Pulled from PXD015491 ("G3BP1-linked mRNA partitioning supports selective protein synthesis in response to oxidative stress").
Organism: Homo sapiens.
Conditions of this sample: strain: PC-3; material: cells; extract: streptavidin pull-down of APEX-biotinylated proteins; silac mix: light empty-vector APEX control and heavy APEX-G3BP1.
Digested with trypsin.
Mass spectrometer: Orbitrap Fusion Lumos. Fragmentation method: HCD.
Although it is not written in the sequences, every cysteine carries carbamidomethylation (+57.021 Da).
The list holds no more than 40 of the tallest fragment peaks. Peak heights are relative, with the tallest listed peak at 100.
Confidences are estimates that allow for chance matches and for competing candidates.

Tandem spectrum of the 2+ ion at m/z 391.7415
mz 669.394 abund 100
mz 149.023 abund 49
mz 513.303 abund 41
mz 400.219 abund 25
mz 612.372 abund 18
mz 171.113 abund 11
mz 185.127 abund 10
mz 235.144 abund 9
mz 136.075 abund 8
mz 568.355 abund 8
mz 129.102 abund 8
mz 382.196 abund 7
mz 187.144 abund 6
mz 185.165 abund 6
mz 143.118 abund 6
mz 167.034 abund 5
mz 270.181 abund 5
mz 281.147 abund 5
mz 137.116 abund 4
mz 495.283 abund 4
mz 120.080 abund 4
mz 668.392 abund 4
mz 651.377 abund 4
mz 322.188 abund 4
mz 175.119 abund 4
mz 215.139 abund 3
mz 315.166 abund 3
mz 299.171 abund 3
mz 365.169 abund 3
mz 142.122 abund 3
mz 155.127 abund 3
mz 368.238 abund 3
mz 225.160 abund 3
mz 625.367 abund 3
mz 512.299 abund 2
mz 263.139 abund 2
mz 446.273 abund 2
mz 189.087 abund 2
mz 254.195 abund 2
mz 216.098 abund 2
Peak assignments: 185.127 -> y1 +R[+10.0083] | 299.171 -> y2 +N | 400.219 -> y3 +T | 513.303 -> y4 +I | 612.372 -> y5 +V | 669.394 -> y6 +G | 171.113 -> b2 +IG | 270.181 -> b3 +V | 651.377 -> y6-H2O | 143.118 -> a2 | 187.144 -> int IT-CO | 215.139 -> int IT | 216.098 -> int TN
Peptide candidates:
1) IGVITNR[+10.0083]: 99%
Molecular formula: C27[13C]6H61N7[15N]4O10; Calculated mass: 781.4686 Da; Precursor error: -0.1 ppm; Share of listed intensity explained: 59%; Bonds covered: 6 of 6; Protein's organism: Homo sapiens; Residues the ladder does not order: none